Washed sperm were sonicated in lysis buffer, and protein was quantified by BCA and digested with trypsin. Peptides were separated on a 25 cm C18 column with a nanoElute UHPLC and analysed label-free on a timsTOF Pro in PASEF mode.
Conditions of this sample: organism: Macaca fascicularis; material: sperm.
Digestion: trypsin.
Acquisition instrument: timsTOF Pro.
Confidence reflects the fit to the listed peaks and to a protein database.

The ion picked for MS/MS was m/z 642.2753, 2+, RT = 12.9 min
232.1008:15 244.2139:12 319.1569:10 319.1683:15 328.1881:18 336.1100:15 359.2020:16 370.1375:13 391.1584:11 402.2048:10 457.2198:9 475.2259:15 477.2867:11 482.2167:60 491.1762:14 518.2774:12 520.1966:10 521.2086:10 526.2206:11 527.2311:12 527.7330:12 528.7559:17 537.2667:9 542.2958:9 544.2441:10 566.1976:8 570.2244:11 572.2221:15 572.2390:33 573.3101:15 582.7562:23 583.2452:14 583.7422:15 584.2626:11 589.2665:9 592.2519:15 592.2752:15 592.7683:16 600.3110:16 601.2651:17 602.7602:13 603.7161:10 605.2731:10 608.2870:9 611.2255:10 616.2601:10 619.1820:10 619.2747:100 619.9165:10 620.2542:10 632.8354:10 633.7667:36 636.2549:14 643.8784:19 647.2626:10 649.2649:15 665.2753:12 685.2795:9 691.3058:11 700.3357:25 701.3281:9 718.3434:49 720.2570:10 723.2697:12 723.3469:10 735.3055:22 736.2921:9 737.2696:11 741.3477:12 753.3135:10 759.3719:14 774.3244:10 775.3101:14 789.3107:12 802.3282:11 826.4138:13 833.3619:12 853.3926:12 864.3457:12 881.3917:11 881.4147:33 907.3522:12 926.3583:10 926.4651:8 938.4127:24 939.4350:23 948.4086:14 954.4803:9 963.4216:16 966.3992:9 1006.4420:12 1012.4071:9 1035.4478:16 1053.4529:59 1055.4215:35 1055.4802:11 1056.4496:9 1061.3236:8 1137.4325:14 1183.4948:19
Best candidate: TEDGYVHYGDK
Conf.: 99%
Next best: nothing close
Modified residues: none; Theoretical neutral mass: 1282.5466 Da; Precursor mass error: -8.2 ppm; Explained intensity: 36%
Ion assignments: 319.1569 (y3), 482.2167 (y4), 619.2747 (y5), 718.3434 (y6), 881.4147 (y7), 938.4127 (y8), 1053.4529 (y9), 527.2311 (y9++), 566.1976 (b5), 665.2753 (b6), 802.3282 (b7), 1137.4325 (b10), 601.2651 (y5-H2O), 700.3357 (y6-H2O), 701.3281 (y6-NH3), 1035.4478 (y9-H2O), 582.7562 (y10-H2O++), 583.2452 (y10-NH3++), 647.2626 (b6-H2O), 633.7667 (parent-NH3++), 527.7330 (y9++ isotope), 583.7422 (y10-NH3++ isotope)